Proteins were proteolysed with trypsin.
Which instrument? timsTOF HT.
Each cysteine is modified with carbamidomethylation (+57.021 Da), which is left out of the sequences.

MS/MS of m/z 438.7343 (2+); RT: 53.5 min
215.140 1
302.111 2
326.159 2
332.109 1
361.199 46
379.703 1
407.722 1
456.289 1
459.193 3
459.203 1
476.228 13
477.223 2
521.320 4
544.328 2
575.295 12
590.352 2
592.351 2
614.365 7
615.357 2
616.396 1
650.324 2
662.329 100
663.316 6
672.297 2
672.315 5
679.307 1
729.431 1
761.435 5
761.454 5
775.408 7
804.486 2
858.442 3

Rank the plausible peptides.
TLSVDWR
Confidence in the match: 0.99

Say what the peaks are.
y5+ (662.329); y2+ (361.199); y3+ (476.228); y4+ (575.295); y6+ (775.408); y3-NH3+ (459.203); b2+ (215.140)

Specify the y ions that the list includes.
y2, y3, y4, y5 and y6.

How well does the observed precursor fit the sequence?
m/z (calc) = 438.7323; error = +4.5 ppm.

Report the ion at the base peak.
The ion observed at m/z 662.329 is y5+. It represents the last 5 residues (SVDWR), charge 1+.